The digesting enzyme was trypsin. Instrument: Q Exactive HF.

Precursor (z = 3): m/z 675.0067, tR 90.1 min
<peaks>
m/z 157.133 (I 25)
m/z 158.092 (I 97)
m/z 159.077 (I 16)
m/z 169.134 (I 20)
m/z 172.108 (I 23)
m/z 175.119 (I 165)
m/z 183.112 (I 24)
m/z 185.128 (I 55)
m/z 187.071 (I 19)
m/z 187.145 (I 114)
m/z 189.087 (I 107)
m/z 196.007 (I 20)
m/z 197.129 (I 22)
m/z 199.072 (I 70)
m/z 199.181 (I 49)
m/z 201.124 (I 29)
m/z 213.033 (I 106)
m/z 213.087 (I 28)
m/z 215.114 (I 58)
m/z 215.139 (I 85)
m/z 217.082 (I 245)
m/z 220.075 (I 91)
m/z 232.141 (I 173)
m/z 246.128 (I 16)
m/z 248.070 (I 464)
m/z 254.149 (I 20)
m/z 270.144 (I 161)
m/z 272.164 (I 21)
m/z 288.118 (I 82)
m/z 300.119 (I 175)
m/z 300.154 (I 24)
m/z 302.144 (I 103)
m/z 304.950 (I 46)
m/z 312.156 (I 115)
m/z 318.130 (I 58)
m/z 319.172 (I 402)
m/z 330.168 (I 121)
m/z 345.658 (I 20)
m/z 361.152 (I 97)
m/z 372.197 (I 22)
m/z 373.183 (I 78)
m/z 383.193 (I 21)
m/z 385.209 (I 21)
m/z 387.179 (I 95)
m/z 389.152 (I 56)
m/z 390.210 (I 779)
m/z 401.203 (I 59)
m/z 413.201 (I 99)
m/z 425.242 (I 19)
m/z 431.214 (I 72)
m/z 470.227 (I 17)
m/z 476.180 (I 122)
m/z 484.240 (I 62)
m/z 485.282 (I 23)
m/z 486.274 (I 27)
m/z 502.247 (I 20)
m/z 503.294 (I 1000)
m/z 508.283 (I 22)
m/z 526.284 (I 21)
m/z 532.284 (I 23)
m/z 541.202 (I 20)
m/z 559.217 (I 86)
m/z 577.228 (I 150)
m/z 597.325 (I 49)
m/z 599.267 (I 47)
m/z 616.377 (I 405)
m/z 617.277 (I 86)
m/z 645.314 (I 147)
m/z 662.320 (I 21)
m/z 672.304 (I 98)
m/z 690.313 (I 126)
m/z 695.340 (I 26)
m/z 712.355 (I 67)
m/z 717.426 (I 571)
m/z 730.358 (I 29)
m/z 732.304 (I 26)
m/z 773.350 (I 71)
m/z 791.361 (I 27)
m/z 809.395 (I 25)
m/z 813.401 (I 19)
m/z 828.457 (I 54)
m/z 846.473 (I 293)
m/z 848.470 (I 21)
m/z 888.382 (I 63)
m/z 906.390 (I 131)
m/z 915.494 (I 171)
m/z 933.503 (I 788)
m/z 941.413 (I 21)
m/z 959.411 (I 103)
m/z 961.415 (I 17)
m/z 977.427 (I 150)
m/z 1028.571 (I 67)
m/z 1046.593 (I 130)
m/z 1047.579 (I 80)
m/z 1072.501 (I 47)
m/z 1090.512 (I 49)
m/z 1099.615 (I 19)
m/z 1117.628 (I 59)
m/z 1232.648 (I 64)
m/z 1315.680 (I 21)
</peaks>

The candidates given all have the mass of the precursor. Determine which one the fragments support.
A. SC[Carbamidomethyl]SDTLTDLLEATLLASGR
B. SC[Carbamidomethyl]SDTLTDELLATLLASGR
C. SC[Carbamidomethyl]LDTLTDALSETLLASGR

C; SC[Carbamidomethyl]LDTLTDALSETLLASGR.

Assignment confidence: very strong, 99%
Peak identities:
  157.133 int. AL-CO
  158.092 y1-NH3+
  159.077 int. AS
  175.119 y1+
  183.112 int. LS-H2O
  185.128 int. AL
  187.071 int. DA
  187.145 int. TL-CO
  189.087 int. DT-CO
  197.129 int. TL-H2O
  199.072 int. DT-H2O
  201.124 int. LS
  215.114 y2-NH3+
  215.139 int. TL
  217.082 int. DT
  220.075 a2+
  232.141 y2+
  248.070 b2+
  288.118 int. TDA
  300.119 int. SET-H2O
  300.154 int. DAL
  302.144 y3-NH3+
  312.156 int. LDT-H2O
  318.130 int. SET
  319.172 y3+
  330.168 int. LDT
  361.152 b3+
  372.197 y4-H2O+
  373.183 y4-NH3+
  389.152 int. C[Carbamidomethyl]LD
  390.210 y4+
  401.203 int. LTDA
  431.214 int. DTLT
  476.180 b4+
  485.282 y5-H2O+
  503.294 y5+
  559.217 b5-H2O+
  577.228 b5+
  616.377 y6+
  662.320 a6+
  672.304 b6-H2O+
  690.313 b6+
  717.426 y7+
  773.350 b7-H2O+
  791.361 b7+
  828.457 y8-H2O+
  846.473 y8+
  888.382 b8-H2O+
  906.390 b8+
  915.494 y9-H2O+
  933.503 y9+
  959.411 b9-H2O+
  977.427 b9+
  1028.571 y10-H2O+
  1046.593 y10+
  1072.501 b10-H2O+
  1090.512 b10+
  1099.615 y11-H2O+
  1117.628 y11+
  1232.648 y12+
  1315.680 y13-H2O+